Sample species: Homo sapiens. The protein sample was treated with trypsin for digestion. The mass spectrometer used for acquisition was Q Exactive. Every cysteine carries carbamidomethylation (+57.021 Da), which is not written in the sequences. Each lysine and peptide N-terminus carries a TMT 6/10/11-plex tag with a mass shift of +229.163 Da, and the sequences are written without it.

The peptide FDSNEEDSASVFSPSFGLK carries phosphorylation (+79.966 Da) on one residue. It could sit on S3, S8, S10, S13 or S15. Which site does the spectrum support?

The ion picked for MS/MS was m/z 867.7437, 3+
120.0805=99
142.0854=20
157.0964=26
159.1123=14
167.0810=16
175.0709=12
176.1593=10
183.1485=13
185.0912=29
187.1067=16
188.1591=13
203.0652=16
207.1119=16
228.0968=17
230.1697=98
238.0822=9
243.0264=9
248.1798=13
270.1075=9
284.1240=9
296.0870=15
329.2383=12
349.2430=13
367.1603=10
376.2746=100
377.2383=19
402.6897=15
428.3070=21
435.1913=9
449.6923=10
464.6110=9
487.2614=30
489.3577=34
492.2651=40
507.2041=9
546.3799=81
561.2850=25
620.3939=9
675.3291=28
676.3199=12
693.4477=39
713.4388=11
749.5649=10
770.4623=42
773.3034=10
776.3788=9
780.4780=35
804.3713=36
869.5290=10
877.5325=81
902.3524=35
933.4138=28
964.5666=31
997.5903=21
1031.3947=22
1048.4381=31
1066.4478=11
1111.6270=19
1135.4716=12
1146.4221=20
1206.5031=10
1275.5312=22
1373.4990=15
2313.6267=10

The fragment evidence, b5 at 902.3524, b6 at 1031.3947 and b7 at 1146.4221, agrees with S3 but not with S8. A modification at S3 accounts for b5 at 902.3524, b6 at 1031.3947 and b7 at 1146.4221, whereas one at S10 does not. S3 accounts for b5 at 902.3524, y7 at 964.5666 and b6 at 1031.3947, which S13 cannot do. site: S3 | peptide: FDS[Phospho]NEEDSASVFSPSFGLK.

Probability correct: 99%
Fragment assignments: 120.0805 imm. F, 157.0964 internal SP-CO, 159.1123 internal SV-CO, 167.0810 internal SP-H2O, 175.0709 internal DS-CO, 185.0912 internal SP, 187.1067 internal SV, 203.0652 internal DS, 230.1697 intact tag, 349.2430 a1, 376.2746 y1, 377.2383 b1, 489.3577 y2, 492.2651 b2, 546.3799 y3, 561.2850 b3-H3PO4, 675.3291 b4-H3PO4, 693.4477 y4, 773.3034 b4, 780.4780 y5, 804.3713 b5-H3PO4, 877.5325 y6, 902.3524 b5, 933.4138 b6-H3PO4, 964.5666 y7, 1031.3947 b6, 1048.4381 b7-H3PO4, 1111.6270 y8, 1135.4716 b8-H3PO4, 1146.4221 b7, 1206.5031 b9-H3PO4, 1373.4990 b10-H2O